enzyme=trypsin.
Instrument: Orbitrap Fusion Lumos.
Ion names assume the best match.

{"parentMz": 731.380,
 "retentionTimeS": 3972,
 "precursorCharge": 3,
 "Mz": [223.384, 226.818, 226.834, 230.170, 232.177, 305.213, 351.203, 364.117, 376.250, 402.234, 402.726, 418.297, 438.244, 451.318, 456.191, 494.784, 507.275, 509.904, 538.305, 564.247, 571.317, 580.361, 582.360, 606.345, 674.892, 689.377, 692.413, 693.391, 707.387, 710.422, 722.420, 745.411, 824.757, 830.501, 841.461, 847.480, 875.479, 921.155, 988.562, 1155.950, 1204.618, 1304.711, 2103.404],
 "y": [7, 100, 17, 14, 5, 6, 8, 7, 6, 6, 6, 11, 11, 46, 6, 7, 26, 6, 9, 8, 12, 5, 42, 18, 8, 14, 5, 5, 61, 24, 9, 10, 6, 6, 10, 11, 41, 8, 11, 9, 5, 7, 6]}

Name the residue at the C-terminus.
K (lysine).

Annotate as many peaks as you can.
451.318,y1
582.360,y2
710.422,y3
841.461,y4
507.275,b2
606.345,b3
707.387,b4
875.479,b6
988.562,b7
1204.618,b9
692.413,y3-H2O
693.391,y3-NH3
689.377,b4-H2O
847.480,a6
364.117,int. SEM(+15.99)
305.213,whole tag

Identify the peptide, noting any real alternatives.
#1 (+304.21)-SDVTPALSEM(+15.99)MQMK(+304.21) (0.95)